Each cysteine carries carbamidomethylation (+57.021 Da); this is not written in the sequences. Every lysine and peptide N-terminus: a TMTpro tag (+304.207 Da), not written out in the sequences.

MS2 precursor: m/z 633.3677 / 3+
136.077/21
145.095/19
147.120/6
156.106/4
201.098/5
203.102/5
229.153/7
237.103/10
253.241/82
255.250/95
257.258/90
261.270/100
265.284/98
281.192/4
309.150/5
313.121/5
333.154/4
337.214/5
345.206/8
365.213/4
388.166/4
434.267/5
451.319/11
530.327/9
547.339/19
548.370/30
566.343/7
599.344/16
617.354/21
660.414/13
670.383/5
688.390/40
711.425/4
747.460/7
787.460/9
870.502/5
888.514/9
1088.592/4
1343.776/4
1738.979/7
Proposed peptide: GPASAVTAEVYPK (prob. 99%)
Modified residues: only the fixed ones; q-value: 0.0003; Precursor neutral mass: 1897.081 Da
Peak assignments: y1 at 451.319, y2 at 548.370, y3 at 711.425, b3 at 530.327, b4 at 617.354, b5 at 688.390, b6 at 787.460, b7 at 888.514, b9 at 1088.592, b4-H2O at 599.344, b5-H2O at 670.383, b7-H2O at 870.502, immonium Y at 136.077

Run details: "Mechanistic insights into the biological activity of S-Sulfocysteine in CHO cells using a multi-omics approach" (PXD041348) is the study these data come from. The sample comes from Cricetulus griseus. Sample conditions: run type: fraction series; strain: CHO-K1 GS; material: cells; extract: tryptic peptides, high pH reversed-phase fraction; fraction: fraction 3. Protease used: trypsin. The mass spectrometer used for acquisition was timsTOF Pro.